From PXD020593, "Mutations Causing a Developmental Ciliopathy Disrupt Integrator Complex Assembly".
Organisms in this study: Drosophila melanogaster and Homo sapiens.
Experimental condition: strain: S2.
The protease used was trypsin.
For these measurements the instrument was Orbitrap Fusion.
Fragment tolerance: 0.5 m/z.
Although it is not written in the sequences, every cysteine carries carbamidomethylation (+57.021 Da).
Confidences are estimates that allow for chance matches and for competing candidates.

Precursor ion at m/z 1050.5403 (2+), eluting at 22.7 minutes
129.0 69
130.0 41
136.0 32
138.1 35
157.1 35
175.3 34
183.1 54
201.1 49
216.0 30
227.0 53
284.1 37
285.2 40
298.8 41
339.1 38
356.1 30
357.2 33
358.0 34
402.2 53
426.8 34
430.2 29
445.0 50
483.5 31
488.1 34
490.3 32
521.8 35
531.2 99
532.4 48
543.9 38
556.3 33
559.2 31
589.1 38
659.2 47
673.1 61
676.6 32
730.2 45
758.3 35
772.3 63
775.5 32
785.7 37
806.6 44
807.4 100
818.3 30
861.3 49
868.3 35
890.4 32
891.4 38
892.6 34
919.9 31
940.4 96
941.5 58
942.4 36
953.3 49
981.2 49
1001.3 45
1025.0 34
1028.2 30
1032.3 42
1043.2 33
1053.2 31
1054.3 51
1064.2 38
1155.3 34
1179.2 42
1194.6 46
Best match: LLSSSPLM(ox)SNNPALQEQVR - confident
PTMs: oxidation on M8 | Elemental formula: C88H150N26O31S | Calculated mass: 2099.0681 Da | Precursor mass error: -1.0 ppm | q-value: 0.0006 | Taxon: Drosophila melanogaster | Measured neutral mass: 2099.066 Da
Peak annotations:
129.0 69 none
130.0 41 none
136.0 32 none
138.1 35 none
157.1 35 none
175.3 34 none
183.1 54 none
201.1 49 none
216.0 30 none
227.0 53 b2
284.1 37 none
285.2 40 none
298.8 41 none
339.1 38 none
356.1 30 none
357.2 33 none
358.0 34 none
402.2 53 y3
426.8 34 none
430.2 29 none
445.0 50 none
483.5 31 none
488.1 34 b5
490.3 32 none
521.8 35 none
531.2 99 y4
532.4 48 none
543.9 38 none
556.3 33 none
559.2 31 none
589.1 38 none
659.2 47 y5
673.1 61 none
676.6 32 none
730.2 45 none
758.3 35 y13^2+
772.3 63 y6
775.5 32 none
785.7 37 none
806.6 44 none
807.4 100 none
818.3 30 none
861.3 49 none
868.3 35 none
890.4 32 none
891.4 38 none
892.6 34 none
919.9 31 none
940.4 96 y8
941.5 58 y8 isotope
942.4 36 none
953.3 49 none
981.2 49 none
1001.3 45 none
1025.0 34 none
1028.2 30 none
1032.3 42 none
1043.2 33 none
1053.2 31 none
1054.3 51 none
1064.2 38 none
1155.3 34 none
1179.2 42 none
1194.6 46 none